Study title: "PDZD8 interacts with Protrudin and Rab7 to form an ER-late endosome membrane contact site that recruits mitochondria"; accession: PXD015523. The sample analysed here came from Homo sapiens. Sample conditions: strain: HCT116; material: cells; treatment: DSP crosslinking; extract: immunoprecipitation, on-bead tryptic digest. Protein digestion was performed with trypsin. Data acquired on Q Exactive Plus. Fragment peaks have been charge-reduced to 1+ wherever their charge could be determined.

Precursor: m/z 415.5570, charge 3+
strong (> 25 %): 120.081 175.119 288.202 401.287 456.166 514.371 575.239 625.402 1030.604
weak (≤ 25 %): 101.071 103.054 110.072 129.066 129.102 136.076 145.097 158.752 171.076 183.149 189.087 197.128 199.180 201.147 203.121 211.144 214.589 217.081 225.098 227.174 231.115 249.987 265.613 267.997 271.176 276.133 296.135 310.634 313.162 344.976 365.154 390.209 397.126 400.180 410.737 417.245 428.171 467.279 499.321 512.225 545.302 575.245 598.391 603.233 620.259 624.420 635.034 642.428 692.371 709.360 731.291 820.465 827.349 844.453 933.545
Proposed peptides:
- SHAC(+57.02)FQIILR: 0.99
PTMs: carbamidomethylation on C4; Theoretical neutral mass: 1243.6496 Da; Precursor mass error: -0.3 ppm; Backbone bonds with an ion: 8 of 9; Source protein: Kinesin-like protein KIF2C (KIF2C, Q99661); Residues: 470-479; Taxon: Homo sapiens; Precursor neutral mass: 1243.649 Da
Fragment annotation: 120.081 immonium F, 401.287 y3, 514.371 y4, 456.166 b4, 625.402 y5-NH3, 288.202 y2, 575.239 a5, 175.119 y1, 603.233 b5, 731.291 b6, 296.135 b3, 225.098 b2, 101.071 immonium Q, 271.176 y2-NH3, 642.428 y5, 199.180 int. II-CO, 428.171 a4, 201.147 y3²⁺, 227.174 int. II, 276.133 int. FQ, 110.072 immonium H, 827.349 b7-NH3